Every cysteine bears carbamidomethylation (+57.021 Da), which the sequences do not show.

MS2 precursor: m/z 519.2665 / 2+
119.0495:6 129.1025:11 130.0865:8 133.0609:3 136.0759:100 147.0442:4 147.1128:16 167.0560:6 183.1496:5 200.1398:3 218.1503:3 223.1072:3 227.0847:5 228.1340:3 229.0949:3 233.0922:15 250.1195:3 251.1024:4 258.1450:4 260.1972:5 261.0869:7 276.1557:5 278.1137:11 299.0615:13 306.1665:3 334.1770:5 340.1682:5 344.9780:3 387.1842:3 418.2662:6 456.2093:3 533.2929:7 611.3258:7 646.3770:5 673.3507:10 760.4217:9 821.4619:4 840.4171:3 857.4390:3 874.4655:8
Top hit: YNNLDSAIK
Confidence: near certain
Other contenders: none close
PTMs: none | Calculated mass: 1036.5189 Da | Neutral mass: 1036.518 Da
Ion assignments:
119.0495 6 ?
129.1025 11 y1-H2O
130.0865 8 y1-NH3
133.0609 3 ?
136.0759 100 Imm-Y
147.0442 4 ?
147.1128 16 y1
167.0560 6 ?
183.1496 5 ?
200.1398 3 internal-NL-CO
218.1503 3 ?
223.1072 3 ?
227.0847 5 ?
228.1340 3 internal-NL
229.0949 3 internal-NN
233.0922 15 ?
250.1195 3 a2
251.1024 4 ?
258.1450 4 y5-H2O++
260.1972 5 y2
261.0869 7 b2-NH3
276.1557 5 ?
278.1137 11 b2
299.0615 13 ?
306.1665 3 ?
334.1770 5 ?
340.1682 5 ?
344.9780 3 ?
387.1842 3 ?
418.2662 6 y4
456.2093 3 ?
533.2929 7 y5
611.3258 7 ?
646.3770 5 y6
673.3507 10 ?
760.4217 9 y7
821.4619 4 ?
840.4171 3 ?
857.4390 3 y8-NH3
874.4655 8 y8

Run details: The digest was prepared with trypsin. Fragment spectra were generated by HCD and measured on Q Exactive HF.